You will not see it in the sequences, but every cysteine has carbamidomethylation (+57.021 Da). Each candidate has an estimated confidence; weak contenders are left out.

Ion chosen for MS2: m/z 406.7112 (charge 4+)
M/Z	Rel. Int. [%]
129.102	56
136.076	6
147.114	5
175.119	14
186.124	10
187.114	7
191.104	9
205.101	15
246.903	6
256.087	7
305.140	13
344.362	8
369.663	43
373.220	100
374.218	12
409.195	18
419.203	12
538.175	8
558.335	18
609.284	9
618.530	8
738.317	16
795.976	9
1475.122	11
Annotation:
y1	175.119
y3	373.220
y3(2+)	187.114
y5	558.335
b3	409.195
b3(2+)	205.101
b5(2+)	305.140
b6	738.317
b6(2+)	369.663
internal GK	186.124
Match: RDHAEEVTQGKPTR, 99%
PTMs: none; Error: +2.0 ppm; Share of listed intensity explained: 60%; Bond coverage: 6 of 13; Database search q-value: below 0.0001; Protein's organism: Mus musculus

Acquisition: Organism(s): Mus musculus. Sample details: strain: A20; tumor type: B cell lymphoma; extract: membrane-enriched fraction. Proteolysis: trypsin. The measurements used Q Exactive as the mass spectrometer and HCD for fragmentation.